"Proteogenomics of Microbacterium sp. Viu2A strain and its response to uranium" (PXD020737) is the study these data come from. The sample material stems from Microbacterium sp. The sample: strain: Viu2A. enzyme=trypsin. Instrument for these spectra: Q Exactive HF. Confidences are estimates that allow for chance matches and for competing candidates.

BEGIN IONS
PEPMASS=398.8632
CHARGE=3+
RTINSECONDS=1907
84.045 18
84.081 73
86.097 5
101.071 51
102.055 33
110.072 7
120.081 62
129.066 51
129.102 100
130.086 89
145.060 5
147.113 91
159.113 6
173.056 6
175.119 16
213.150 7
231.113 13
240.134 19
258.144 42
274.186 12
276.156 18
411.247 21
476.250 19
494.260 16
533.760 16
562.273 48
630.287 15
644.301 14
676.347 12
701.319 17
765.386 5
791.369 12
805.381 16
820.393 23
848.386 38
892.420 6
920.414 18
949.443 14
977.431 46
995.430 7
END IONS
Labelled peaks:
147.113  y1
276.156  y2
494.260  y4
765.386  y6
476.250  y8²⁺
533.760  y9²⁺
562.273  y10²⁺
129.066  b2
701.319  b7
129.102  y1-H2O
130.086  y1-NH3
258.144  y2-H2O
101.071  a2
145.060  int. GD-CO
173.056  int. GD
84.045  immonium E-H2O
84.081  immonium K-NH3
102.055  immonium E
120.081  immonium F
ID: AGDSVRDAFEK
Match probability: 99%
Chemical formula: C50H79N15O19
Theoretical neutral mass: 1193.5677 Da
Error: +0.1 ppm
Intensity explained: 70%
Bond coverage: 7 of 10
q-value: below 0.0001
Source protein: CsbD family protein (NMQ05_15320, A0ACD4B4J5)
Residues: 58-68
Stretches of unproven order: S4-V5, R6-D7, A8-F9